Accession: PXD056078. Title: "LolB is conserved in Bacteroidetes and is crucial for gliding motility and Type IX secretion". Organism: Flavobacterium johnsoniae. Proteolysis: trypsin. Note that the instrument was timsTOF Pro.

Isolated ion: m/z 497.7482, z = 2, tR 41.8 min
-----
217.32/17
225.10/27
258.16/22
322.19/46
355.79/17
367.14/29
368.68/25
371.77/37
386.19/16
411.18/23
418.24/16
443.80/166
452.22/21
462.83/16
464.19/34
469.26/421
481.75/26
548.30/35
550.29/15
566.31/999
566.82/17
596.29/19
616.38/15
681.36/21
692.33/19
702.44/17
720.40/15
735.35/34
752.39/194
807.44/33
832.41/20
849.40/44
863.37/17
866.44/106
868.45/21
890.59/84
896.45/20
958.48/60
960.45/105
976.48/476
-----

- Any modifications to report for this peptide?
  No, nothing to report.

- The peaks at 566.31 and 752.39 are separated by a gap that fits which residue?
  With a residue mass of 186.08, tryptophan (W) matches the gap of 186.08.

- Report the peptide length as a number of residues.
  The peptide is 7 residues long.

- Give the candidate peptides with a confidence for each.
  1) QNWPFFR (99%)

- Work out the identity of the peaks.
  225.10 is b2-H2O, 322.19 is y2, 411.18 is b3-H2O, 469.26 is y3, 548.30 is y4-H2O, 566.31 is y4, 752.39 is y5, 849.40 is y6-NH3, 866.44 is y6

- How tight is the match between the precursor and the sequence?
  Theory gives m/z 497.7483; the error is then -0.2 ppm.

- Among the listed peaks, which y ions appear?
  y2, y3, y4, y5 and y6.

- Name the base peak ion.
  Peak m/z 566.31 -> y4: the last 4 residues (PFFR), charge 1+.

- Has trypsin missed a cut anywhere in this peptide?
  There are none.